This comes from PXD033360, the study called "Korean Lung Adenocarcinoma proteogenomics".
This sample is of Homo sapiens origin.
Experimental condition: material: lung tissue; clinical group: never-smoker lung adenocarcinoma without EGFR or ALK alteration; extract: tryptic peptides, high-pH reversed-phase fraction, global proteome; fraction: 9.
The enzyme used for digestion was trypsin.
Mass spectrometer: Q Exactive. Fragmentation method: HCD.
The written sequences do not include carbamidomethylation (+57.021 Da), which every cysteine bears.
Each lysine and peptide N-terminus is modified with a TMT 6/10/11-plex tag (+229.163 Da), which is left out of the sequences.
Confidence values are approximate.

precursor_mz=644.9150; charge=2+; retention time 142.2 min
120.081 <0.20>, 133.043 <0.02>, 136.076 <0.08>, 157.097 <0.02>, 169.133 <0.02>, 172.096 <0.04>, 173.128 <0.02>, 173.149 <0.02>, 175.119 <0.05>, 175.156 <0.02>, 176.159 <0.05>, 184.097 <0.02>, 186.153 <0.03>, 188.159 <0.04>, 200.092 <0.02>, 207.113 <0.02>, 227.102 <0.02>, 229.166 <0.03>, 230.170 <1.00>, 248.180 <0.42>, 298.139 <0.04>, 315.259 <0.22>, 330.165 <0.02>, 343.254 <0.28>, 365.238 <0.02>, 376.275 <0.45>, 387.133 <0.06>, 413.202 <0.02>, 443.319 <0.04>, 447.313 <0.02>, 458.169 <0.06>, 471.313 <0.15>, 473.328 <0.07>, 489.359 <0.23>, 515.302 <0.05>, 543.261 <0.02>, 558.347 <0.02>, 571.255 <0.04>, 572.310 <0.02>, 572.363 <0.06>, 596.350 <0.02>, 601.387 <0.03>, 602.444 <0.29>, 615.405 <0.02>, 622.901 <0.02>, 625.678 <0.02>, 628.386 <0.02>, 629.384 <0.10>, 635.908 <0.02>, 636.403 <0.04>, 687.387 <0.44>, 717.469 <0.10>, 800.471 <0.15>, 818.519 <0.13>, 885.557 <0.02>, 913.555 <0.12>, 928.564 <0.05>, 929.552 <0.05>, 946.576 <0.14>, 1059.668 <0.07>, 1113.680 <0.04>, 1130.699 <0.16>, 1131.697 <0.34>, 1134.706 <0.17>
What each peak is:
ion	m/z
y1	376.275
y2	489.359
y3	602.444
y4	717.469
y5	818.519
y6	946.576
b1	343.254
b2	471.313
b3	572.363
b4	687.387
b5	800.471
b6	913.555
y6-H2O	928.564
y6-NH3	929.552
a1	315.259
a2	443.319
a6	885.557
parent-H2O²⁺	635.908
parent-NH3²⁺	636.403
TDL internal	330.165
whole tag	230.170
Top hit: LQTDLLK
Confidence: 75%
Other possibilities: IQTDILK, 25%
These differ only by I and L, which have the same mass.
Measured neutral mass: 1287.815 Da